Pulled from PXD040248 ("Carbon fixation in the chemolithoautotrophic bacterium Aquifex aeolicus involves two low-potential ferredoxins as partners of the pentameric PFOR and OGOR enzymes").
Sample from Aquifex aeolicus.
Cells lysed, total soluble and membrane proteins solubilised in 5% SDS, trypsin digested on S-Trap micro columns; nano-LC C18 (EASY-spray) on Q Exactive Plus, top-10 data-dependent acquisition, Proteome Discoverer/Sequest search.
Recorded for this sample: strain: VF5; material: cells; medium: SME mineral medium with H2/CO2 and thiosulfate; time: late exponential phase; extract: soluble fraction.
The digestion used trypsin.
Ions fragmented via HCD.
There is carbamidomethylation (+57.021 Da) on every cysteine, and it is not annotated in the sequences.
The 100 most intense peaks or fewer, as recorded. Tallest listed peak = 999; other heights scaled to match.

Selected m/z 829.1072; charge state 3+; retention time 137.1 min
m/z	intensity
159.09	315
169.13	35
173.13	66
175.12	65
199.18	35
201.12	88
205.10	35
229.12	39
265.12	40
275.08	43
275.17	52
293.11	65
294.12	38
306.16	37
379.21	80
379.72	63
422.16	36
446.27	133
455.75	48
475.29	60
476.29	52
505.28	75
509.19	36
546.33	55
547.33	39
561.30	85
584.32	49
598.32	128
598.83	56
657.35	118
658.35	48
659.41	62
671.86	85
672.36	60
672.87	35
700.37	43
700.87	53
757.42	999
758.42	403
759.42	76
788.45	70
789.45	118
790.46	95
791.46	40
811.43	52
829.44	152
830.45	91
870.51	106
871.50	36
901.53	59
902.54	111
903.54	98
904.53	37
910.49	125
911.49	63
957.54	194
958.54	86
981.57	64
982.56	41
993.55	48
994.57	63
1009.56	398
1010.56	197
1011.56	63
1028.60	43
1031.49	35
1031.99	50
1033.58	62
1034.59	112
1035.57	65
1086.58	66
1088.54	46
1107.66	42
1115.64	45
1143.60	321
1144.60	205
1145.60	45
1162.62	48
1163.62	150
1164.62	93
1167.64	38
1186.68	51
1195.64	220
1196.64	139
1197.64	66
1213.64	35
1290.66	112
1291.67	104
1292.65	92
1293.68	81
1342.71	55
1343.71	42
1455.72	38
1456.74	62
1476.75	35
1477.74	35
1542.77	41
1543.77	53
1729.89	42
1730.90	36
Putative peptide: CGGLLRPGVVWFGESLPVDALSR
Confidence in the match: firm
Modifications: only the fixed ones
Elemental formula: C112H177N31O31S
Monoisotopic mass: 2484.2947 Da
Precursor mass error: +2.0 ppm
Matched intensity: 66%
Cleavages seen: 14 of 22
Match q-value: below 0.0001
Protein match: NAD-dependent protein deacylase (cobB, O67919)
Observed mass: 2484.300 Da
Stretches of unproven order: C1-G3, L4-R6, P7-G8, P17-V18, A20-S22
Peaks accounted for: 159.09 (immonium W); 173.13 (internal SL-28); 175.12 (y1); 201.12 (internal SL); 205.10 (internal FG); 275.08 (b3); 379.21 (y7(2+)); 379.72 (y7(2+) iso1); 446.27 (y4); 455.75 (b9(2+)); 505.28 (b10(2+)); 561.30 (y5); 598.32 (b11(2+)); 598.83 (b11(2+) iso1); 657.35 (b6); 658.35 (b6 iso1); 671.86 (b12(2+)); 672.36 (b12(2+) iso1); 700.37 (b13(2+)); 700.87 (b13(2+) iso1); 757.42 (y7); 758.42 (y7 iso1); 759.42 (y7 iso2); 811.43 (b8); 870.51 (y8); 910.49 (b9); 911.49 (b9 iso1); 957.54 (y9); 958.54 (y9 iso1); 981.57 (a10); 982.56 (a10 iso1); 1009.56 (b10); 1010.56 (b10 iso1); 1011.56 (b10 iso2); 1086.58 (y10); 1143.60 (y11); 1144.60 (y11 iso1); 1145.60 (y11 iso2); 1195.64 (b11); 1196.64 (b11 iso1); 1197.64 (b11 iso2); 1290.66 (y12); 1291.67 (y12 iso1); 1342.71 (b12); 1343.71 (b12 iso1); 1476.75 (y13); 1477.74 (y13 iso1)